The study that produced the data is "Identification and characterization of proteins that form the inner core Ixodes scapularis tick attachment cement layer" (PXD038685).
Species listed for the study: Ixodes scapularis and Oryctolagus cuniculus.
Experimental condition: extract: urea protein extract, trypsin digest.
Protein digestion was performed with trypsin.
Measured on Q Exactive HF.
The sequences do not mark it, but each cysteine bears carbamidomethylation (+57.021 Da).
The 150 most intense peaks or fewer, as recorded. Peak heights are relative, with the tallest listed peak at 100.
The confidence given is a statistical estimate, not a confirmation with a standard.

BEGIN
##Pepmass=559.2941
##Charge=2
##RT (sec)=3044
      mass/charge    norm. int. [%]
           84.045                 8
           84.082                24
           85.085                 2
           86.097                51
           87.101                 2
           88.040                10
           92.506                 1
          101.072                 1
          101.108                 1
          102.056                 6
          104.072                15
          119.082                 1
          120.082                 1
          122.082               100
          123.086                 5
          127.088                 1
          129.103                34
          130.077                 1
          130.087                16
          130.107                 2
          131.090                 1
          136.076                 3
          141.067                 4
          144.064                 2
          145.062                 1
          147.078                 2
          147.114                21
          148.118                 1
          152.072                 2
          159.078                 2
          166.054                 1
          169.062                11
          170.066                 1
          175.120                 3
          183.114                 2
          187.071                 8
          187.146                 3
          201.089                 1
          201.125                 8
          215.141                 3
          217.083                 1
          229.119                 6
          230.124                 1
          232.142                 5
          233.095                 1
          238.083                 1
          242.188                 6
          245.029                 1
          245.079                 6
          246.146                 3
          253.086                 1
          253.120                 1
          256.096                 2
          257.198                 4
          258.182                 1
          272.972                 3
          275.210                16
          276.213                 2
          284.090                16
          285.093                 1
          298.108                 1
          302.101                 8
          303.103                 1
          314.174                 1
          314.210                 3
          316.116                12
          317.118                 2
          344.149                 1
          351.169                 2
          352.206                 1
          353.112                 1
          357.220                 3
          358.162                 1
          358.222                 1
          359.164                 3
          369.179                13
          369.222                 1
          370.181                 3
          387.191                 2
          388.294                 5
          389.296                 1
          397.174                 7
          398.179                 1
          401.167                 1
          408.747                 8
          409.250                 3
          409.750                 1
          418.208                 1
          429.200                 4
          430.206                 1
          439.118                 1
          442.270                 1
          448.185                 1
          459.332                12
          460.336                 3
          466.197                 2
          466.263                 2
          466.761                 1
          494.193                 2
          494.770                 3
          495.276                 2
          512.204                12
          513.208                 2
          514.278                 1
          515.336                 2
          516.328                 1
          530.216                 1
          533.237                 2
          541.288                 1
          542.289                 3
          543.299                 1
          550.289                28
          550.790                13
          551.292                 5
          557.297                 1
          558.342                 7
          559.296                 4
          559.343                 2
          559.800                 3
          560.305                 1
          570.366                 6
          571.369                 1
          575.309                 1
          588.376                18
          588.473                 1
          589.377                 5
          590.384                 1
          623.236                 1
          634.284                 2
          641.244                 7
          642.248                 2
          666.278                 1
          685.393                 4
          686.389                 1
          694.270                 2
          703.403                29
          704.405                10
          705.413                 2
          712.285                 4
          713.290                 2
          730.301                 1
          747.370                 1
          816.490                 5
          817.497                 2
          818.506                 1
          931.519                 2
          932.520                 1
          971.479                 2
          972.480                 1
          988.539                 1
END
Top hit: EGDLDEALKK
Match probability: 0.99
Calculated monoisotopic mass: 1116.5663 Da; Cleavages seen: 9 of 9; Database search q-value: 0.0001; Source protein: Antimicrobial peptide microplusin (ISCW002113, B7PCF6); Order not shown by the fragments: none
Matched peaks: {"84.045": "immonium E-H2O", "84.082": "immonium K-NH3", "85.085": "immonium K-NH3 13C", "86.097": "immonium L/I", "87.101": "immonium L/I 13C", "88.040": "immonium D", "101.108": "immonium K", "102.056": "a1", "129.103": "y1-H2O", "130.087": "y1-NH3", "130.107": "y1-H2O 13C", "131.090": "y1-NH3 13C", "147.114": "y1", "148.118": "y1 13C", "159.078": "a2", "169.062": "b2-H2O", "170.066": "b2-H2O 13C", "187.071": "b2", "201.089": "internal EA", "201.125": "internal DL-CO", "217.083": "internal DE-CO", "229.119": "internal DL", "230.124": "internal DL 13C", "242.188": "internal LK", "245.079": "internal DE", "257.198": "y2-H2O", "258.182": "y2-NH3", "275.210": "y2", "276.213": "y2 13C", "284.090": "b3-H2O", "285.093": "b3-H2O 13C", "302.101": "b3", "303.103": "b3 13C", "314.174": "internal EAL", "316.116": "internal DEA", "317.118": "internal DEA 13C", "344.149": "internal DLD", "352.206": "y6²⁺", "358.162": "internal LDE", "388.294": "y3", "389.296": "y3 13C", "397.174": "b4-H2O", "398.179": "b4-H2O 13C", "401.167": "internal GDLD", "408.747": "y7²⁺", "409.250": "y7²⁺ 13C", "409.750": "y7²⁺ 13C2", "429.200": "internal LDEA", "430.206": "internal LDEA 13C", "442.270": "internal EALK", "459.332": "y4", "460.336": "y4 13C", "466.263": "y8²⁺", "466.761": "y8²⁺ 13C", "494.770": "y9²⁺", "495.276": "y9²⁺ 13C", "512.204": "b5-H2O", "513.208": "b5-H2O 13C", "530.216": "b5", "550.289": "prec-H2O²⁺", "550.790": "prec-H2O²⁺ 13C", "551.292": "prec-H2O²⁺ 13C2", "559.296": "prec²⁺", "559.800": "prec²⁺ 13C", "560.305": "prec²⁺ 13C2", "570.366": "y5-H2O", "571.369": "y5-H2O 13C", "588.376": "y5", "589.377": "y5 13C", "590.384": "y5 13C2", "641.244": "b6-H2O", "642.248": "b6-H2O 13C", "685.393": "y6-H2O", "703.403": "y6", "704.405": "y6 13C", "705.413": "y6 13C2", "712.285": "b7-H2O", "713.290": "b7-H2O 13C", "730.301": "b7", "816.490": "y7", "817.497": "y7 13C", "818.506": "y7 13C2", "931.519": "y8", "932.520": "y8 13C", "971.479": "b9", "972.480": "b9 13C", "988.539": "y9"}